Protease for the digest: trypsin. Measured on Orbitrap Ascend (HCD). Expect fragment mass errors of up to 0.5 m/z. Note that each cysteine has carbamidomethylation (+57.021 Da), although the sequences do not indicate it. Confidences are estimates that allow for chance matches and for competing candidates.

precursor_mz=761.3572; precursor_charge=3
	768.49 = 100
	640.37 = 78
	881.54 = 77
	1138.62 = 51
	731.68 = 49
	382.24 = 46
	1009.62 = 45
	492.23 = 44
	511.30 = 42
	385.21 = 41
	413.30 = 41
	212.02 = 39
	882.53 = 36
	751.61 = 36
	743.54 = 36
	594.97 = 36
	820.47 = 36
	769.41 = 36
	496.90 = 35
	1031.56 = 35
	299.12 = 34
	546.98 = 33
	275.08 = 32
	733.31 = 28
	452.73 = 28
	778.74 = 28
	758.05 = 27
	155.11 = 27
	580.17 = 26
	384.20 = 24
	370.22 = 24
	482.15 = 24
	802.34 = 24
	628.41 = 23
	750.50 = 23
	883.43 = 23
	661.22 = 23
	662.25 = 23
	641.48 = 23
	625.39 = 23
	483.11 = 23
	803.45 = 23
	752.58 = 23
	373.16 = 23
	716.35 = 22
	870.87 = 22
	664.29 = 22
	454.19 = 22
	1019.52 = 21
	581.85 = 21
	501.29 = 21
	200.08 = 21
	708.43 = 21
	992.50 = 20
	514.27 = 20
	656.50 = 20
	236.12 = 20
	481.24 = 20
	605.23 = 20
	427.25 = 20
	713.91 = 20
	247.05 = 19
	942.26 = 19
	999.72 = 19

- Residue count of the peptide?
  Peptide length = 20 residues.

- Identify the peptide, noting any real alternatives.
  NCGCLGASPNLEQLQEENLK(+8.01) - 0.99

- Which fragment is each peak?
  y1 155.11 | b2 275.08 | y3 382.24 | b4 492.23 | y4 511.30 | b5 605.23 | b12-18^2+ 628.41 | y5 640.37 | y5 isotope 641.48 | b6 662.25 | b7-17 716.35 | y12^2+ 731.68 | b7 733.31 | y6-18 750.50 | b14^2+ 758.05 | y6 768.49 | y6 isotope 769.41 | b8-18 802.34 | b8 820.47 | y7 881.54 | y7 isotope 882.53 | y8 1009.62 | b10 1031.56 | y9 1138.62

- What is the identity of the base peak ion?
  m/z 768.49 is labelled y6, which refers to the last 6 residues (QEENLK), charge 1+.

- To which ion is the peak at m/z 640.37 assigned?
  m/z 640.37 = y5; the last 5 residues (EENLK), charge 1+.

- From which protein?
  Arginine--tRNA ligase, cytoplasmic (RARS1, P54136), residues 31 to 50.